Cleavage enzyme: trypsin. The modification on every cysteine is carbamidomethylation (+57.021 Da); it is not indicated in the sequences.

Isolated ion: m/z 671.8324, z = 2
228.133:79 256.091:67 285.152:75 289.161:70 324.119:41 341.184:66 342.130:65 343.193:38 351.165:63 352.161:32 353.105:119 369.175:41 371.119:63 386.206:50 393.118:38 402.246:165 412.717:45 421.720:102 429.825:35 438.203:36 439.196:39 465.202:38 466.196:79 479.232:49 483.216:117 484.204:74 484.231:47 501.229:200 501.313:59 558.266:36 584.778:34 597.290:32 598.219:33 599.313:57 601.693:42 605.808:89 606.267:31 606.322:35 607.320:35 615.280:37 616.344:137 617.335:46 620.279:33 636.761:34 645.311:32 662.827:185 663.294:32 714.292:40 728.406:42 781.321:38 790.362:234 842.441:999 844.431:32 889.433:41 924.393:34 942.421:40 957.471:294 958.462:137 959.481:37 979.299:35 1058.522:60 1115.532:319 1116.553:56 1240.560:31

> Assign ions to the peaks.
b2	228.133
b3	285.152
y2	289.161
int(DPE-H2O)	324.119
int(DPE)	342.130
b4-NH3	369.175
b4	386.206
y3	402.246
y7-H2O++	412.717
y7++	421.720
y8++	479.232
b5-H2O	483.216
b5-NH3	484.204
b5	501.229
y4	501.313
y10++	558.266
b11-NH3++	597.290
y5-NH3	599.313
b11++	605.808
y11++	615.280
y5	616.344
parent-H2O++	662.827
y7	842.441
b9-NH3	924.393
y8	957.471
y9	1058.522
y10	1115.532

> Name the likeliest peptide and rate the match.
{"LNGTDPEDVIRN": "99%"}

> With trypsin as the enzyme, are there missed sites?
1: after R11.

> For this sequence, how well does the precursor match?
theoretical_mz=671.8335; error=-1.6 ppm.